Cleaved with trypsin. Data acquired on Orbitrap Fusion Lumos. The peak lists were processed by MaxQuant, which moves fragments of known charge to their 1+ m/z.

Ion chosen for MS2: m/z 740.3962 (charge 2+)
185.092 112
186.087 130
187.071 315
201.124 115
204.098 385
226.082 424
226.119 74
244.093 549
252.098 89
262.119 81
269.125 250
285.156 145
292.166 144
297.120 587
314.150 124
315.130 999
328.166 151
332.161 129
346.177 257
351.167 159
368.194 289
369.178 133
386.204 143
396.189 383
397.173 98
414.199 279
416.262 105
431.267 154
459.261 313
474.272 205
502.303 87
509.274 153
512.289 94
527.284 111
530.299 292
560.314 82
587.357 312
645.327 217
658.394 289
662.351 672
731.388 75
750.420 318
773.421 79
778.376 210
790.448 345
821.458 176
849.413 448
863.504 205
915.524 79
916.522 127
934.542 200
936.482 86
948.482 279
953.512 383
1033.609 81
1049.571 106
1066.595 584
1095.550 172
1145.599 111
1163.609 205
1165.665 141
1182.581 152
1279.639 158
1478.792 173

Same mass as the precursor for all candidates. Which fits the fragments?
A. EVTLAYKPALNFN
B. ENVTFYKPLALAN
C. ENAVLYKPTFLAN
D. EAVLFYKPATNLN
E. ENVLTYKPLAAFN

Select C (ENAVLYKPTFLAN). Matched b and y ions by option: 0 for A, 3 for B, 11 for C, 1 for D and 2 for E.

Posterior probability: 99%
Fragment ions: y2 +AN = 204.098; y6 = 662.351; y7 +K = 790.448; y8 +Y = 953.512; y9 +L = 1066.595; y10 +V = 1165.665; b2 +EN = 244.093; b3 +A = 315.130; b4 +V = 414.199; b5 +L = 527.284; b10 = 1163.609; y2-H2O = 186.087; y2-NH3 = 187.071; y6-NH3 = 645.327; y7-NH3 = 773.421; y8-NH3 = 936.482; y9-NH3 = 1049.571; b2-H2O = 226.082; b3-H2O = 297.120; b4-H2O = 396.189; b4-NH3 = 397.173; b5-H2O = 509.274; b10-H2O = 1145.599; a4 = 386.204; prec-H2O(2+) = 731.388; int. NAV = 285.156; int. YK = 292.166; int. PTF-H2O = 328.166; int. PTF = 346.177; int. PTFL = 459.261; int. KPTF = 474.272; int. LYKP = 502.303; int. PTFLA = 530.299